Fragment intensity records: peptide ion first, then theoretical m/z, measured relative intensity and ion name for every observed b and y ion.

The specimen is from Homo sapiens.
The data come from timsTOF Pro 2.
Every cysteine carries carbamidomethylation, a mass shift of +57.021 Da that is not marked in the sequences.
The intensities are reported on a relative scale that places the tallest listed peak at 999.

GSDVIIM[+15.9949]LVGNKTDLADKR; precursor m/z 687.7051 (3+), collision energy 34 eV
303.214	474	y2
359.156	336	b4
473.769	86	y8(2+)
489.278	103	y4
559.302	568	y10(2+)
608.836	207	y11(2+)
665.378	190	y12(2+)
717.389	344	y6
732.360	999	b7
738.896	413	y13(2+)
795.438	534	y14(2+)
818.437	482	y7
845.444	215	b8
851.980	594	y15(2+)
946.532	190	y8
959.027	250	y17(2+)
1117.596	542	y10
1329.749	301	y12

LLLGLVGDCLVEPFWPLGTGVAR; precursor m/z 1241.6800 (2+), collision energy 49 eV
402.246	541	y4
560.315	575	y6
609.433	375	b6
770.452	333	y8
941.512	250	b9
956.531	433	y9
1054.597	100	b10
1153.665	999	b11
1200.652	100	y11
1282.708	291	b12
1329.695	433	y12
1526.829	375	b14
1541.848	308	y14

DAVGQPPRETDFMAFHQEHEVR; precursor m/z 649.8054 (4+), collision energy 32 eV
274.187	122	y2
286.140	414	b3
467.728	999	y7(2+)
540.289	390	y4
541.262	134	y8(2+)
669.331	938	y5
715.835	609	y11(2+)
758.348	840	b14(2+)
797.390	548	y6
888.394	524	y14(2+)
934.449	244	y7
1063.497	597	y17(2+)
1152.554	122	y9
1205.572	975	y20(2+)

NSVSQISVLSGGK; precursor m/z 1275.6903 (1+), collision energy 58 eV
461.272	631	y5
516.241	747	b5
560.340	599	y6
629.325	936	b6
647.372	999	y7
716.357	231	b7
760.456	147	y8
815.426	284	b8
928.510	610	b9
975.547	757	y10
1015.542	147	b10

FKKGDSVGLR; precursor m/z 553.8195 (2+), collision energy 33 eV
276.171	354	b2
345.224	335	y3
444.293	105	y4
461.287	220	b4
531.325	621	y5
576.314	139	b5
646.352	282	y6
703.373	999	y7
831.468	679	y8

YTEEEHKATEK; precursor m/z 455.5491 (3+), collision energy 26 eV
357.201	528	y6(2+)
421.722	999	y7(2+)
448.240	807	y4
550.765	202	y9(2+)
576.335	298	y5
601.288	413	y10(2+)
713.394	471	y6

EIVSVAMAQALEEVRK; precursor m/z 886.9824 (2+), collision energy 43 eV
243.134	624	b2
303.214	968	y2
342.202	624	b3
402.282	359	y3
528.303	765	b5
531.325	624	y4
599.340	999	b6
660.367	671	y5
730.380	859	b7
773.452	172	y6
801.417	343	b8
972.547	343	y8
1043.584	874	y9
1174.625	375	y10
1245.662	780	y11
1344.730	500	y12
1431.762	156	y13
1530.831	406	y14

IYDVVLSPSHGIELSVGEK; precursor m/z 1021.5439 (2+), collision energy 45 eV
392.182	999	b3
432.245	314	y4
491.250	595	b4
590.318	236	b5
632.361	505	y6
703.403	831	b6
761.404	449	y7
790.435	146	b7
931.509	303	y9
1252.653	595	y12
1281.684	415	b12
1339.685	112	y13
1452.769	258	y14
1523.810	236	b14